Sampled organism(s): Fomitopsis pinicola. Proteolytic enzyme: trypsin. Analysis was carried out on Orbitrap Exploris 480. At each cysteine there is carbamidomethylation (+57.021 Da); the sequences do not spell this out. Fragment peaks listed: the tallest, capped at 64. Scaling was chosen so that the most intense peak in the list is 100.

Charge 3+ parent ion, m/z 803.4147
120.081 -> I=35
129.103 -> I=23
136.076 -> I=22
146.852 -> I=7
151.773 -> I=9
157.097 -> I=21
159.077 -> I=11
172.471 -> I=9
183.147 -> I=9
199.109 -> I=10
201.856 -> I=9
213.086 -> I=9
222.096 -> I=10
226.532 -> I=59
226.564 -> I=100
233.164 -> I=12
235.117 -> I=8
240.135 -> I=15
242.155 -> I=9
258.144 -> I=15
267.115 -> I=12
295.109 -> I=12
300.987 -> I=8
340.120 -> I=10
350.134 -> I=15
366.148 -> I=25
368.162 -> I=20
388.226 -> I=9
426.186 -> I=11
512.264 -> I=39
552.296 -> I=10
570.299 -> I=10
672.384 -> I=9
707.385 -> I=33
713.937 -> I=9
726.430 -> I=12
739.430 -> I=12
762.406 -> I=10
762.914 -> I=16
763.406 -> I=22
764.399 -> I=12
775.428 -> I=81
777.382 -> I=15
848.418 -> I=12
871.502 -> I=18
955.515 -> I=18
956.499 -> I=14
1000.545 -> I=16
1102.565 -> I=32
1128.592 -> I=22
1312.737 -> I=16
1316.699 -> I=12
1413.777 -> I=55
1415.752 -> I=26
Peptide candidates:
#1 VGTEGYFIQPTIFTDVKPHMK (90%)
Chemical formula: C112H170N26O31S | Mass error: -1.0 ppm | Explained intensity: 37% | Bond coverage: 8 of 20 | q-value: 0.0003 | Neutral mass: 2407.222 Da | Residues the ladder does not order: V1-G2, E4-Q9, T11-I12, T14-D15, V16-K17, P18-K21
Marked peaks:
1413.777  y12
512.264  y4
120.081  immonium F
707.385  y12²⁺
1102.565  y9
129.103  a2
136.076  immonium Y
157.097  b2
368.162  int GYF
955.515  y8
762.914  y13-H2O²⁺ 13C
240.135  b3-H2O
350.134  int EGY
258.144  b3
1316.699  y11
739.430  y6
762.406  y13-H2O²⁺
Probably co-isolated: MYAIQENEVLQLR, charge 2, m/z 803.92; its peaks: b2 295.109, b3 366.148, y7 871.502, y8 1000.545, y9 1128.592